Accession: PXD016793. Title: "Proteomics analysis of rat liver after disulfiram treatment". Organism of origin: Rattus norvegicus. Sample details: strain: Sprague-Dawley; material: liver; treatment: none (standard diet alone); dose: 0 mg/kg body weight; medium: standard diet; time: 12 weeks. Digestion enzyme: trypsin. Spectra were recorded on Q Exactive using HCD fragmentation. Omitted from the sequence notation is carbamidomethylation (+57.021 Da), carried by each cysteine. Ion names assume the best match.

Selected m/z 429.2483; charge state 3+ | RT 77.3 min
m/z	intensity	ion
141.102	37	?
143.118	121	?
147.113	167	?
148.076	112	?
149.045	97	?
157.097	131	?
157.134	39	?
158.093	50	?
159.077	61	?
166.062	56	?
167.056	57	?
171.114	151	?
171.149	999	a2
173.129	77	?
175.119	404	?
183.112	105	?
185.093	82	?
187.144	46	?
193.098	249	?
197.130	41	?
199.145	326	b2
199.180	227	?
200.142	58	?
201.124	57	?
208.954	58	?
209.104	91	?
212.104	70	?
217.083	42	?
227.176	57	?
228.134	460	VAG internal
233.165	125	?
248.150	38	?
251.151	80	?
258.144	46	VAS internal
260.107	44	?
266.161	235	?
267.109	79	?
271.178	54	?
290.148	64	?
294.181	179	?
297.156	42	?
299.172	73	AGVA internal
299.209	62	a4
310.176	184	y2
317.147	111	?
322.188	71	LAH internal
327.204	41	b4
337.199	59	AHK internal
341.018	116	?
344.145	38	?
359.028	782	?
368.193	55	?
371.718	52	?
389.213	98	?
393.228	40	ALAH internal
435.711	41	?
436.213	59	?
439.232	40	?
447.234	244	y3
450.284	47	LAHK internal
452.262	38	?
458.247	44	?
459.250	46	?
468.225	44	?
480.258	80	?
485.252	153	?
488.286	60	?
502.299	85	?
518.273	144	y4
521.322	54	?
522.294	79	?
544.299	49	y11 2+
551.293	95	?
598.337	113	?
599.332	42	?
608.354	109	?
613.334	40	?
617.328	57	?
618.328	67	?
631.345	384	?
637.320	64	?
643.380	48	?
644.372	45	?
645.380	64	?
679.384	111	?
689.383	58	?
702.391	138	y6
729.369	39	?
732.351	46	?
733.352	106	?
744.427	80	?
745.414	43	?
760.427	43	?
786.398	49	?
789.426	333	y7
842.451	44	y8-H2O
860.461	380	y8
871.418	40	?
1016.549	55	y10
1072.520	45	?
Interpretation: VVAGVASALAHKY (99%)
Elemental formula: C59H96N16O16 | Theoretical neutral mass: 1284.7190 Da | Matched intensity: 33% | Cleavages seen: 9 of 12 | Neutral mass: 1284.723 Da | Order taken from the database: A8-L9, K12-Y13